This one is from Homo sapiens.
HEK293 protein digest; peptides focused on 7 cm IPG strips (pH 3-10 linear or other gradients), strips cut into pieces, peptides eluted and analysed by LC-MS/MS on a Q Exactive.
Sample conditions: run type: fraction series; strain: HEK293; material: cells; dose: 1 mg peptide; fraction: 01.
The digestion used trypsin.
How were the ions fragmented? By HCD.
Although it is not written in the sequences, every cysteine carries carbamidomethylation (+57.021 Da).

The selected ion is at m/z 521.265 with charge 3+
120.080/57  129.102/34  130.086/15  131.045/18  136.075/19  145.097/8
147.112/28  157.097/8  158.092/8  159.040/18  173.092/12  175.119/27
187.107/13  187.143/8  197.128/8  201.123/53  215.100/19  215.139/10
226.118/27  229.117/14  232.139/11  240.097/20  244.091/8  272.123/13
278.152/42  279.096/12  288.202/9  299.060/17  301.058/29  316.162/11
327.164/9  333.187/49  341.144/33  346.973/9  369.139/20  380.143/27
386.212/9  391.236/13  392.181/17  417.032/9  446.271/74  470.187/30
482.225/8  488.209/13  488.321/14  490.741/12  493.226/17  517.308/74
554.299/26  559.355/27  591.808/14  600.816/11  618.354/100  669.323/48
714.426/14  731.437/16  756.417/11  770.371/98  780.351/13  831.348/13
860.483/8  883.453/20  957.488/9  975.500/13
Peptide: VDFPQDQ[+0.9840]LTALTGR
Assignment confidence: 0.95
Mods: deamidation on Q7
Share of listed intensity explained: 42%
Taxon: Homo sapiens
Residues whose order the peaks leave open: V1-D2, P4-Q5
Assignments:
120.080 → F immonium
158.092 → y(1)-NH3
175.119 → y(1)
187.107 → a(2)
215.100 → b(2)
232.139 → y(2)
316.162 → y(3)-NH3
333.187 → y(3)
341.144 → int(PQD)
446.271 → y(4)
470.187 → int(PQDQ[+0.9840])
488.209 → int(DFPQ)
517.308 → y(5)
591.808 → y(11)-H2O²⁺
600.816 → y(11)²⁺
618.354 → y(6)
731.437 → y(7)
831.348 → b(7)
860.483 → y(8)
957.488 → y(9)-H2O
975.500 → y(9)